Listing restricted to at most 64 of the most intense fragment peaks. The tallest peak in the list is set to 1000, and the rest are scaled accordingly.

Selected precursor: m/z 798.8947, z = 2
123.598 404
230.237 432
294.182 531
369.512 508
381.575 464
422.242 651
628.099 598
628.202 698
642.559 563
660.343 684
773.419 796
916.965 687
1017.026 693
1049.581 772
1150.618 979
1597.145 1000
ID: GTC[Carbamidomethyl]QTYILGQRDGK
Confidence: highly likely
Alternative assignments: none
Mods: carbamidomethylation on C3
Monoisotopic mass: 1595.7726 Da
Precursor mass error: +1.4 ppm
Bonds covered: 4 of 13
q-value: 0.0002
Neutral mass: 1595.775 Da
Peak annotations:
123.598 404 "unknown"
230.237 432 "unknown"
294.182 531 "unknown"
369.512 508 "unknown"
381.575 464 "unknown"
422.242 651 "unknown"
628.099 598 "unknown"
628.202 698 "unknown"
642.559 563 "unknown"
660.343 684 "y6"
773.419 796 "y7"
916.965 687 "unknown"
1017.026 693 "unknown"
1049.581 772 "y9"
1150.618 979 "y10"
1597.145 1000 "unknown"

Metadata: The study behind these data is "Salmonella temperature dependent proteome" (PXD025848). Source organism: Salmonella enterica subsp. enterica serovar Typhimurium str. 14028S. Experimental condition: strain: 14028s (NCTC 12023); genotype: wild type; material: whole cell lysate; treatment: growth temperature 20 °C; medium: LB medium. The peptides result from digestion with trypsin. Which instrument? Q Exactive.